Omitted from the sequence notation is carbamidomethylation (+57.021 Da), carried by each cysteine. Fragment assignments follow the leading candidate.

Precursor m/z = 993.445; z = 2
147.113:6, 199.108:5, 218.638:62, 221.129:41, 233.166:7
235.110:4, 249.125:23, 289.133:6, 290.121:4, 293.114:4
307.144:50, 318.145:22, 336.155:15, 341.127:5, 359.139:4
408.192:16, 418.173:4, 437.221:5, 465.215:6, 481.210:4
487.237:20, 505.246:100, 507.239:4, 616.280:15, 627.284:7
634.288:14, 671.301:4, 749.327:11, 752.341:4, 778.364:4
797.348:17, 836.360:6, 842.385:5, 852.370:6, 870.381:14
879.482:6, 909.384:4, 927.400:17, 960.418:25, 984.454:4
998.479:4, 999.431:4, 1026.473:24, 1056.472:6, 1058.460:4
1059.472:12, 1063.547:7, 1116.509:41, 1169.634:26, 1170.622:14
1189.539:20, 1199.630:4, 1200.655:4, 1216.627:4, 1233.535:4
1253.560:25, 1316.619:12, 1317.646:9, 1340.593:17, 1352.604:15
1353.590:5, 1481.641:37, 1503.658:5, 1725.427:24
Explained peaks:
- y1, 147.113
- y2, 307.144
- y3, 408.192
- y4, 505.246
- y5, 634.288
- y6, 797.348
- y7, 960.418
- y8, 1059.472
- y9, 1116.509
- y10, 1253.560
- y10²⁺, 627.284
- y11, 1340.593
- y12, 1503.658
- y12²⁺, 752.341
- b2, 249.125
- b3, 336.155
- b7, 870.381
- b8, 927.400
- b9, 1026.473
- b10, 1189.539
- b11, 1352.604
- b12, 1481.641
- y2-H2O, 289.133
- y2-NH3, 290.121
- y4-H2O, 487.237
- y5-H2O, 616.280
- b3-H2O, 318.145
- b4-H2O, 465.215
- b7-H2O, 852.370
- b8-H2O, 909.384
- a2, 221.129
- a7, 842.385
- a9, 998.479
- precursor-H2O²⁺, 984.454
- int(PT), 199.108
- int(FS), 235.110
- int(YE), 293.114
- int(PTC-H2O), 341.127
- int(PTC), 359.139
Interpretation: TFSFYSHGVYYEPTCK [99%]
Mods: only the fixed ones | Chemical formula: C93H124N20O27S | Calculated mass: 1984.8666 Da | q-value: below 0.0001 | Protein: 26-29kD-proteinase (CtsK1, Q9V3U6) | Residues: 474-489 | Species: Drosophila melanogaster | Measured neutral mass: 1984.875 Da | Order not fixed by the main ion series: T1-F2

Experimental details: The analysed material came from Drosophila melanogaster. Digestion enzyme: trypsin. Spectra from Q Exactive HF, fragmentation method HCD.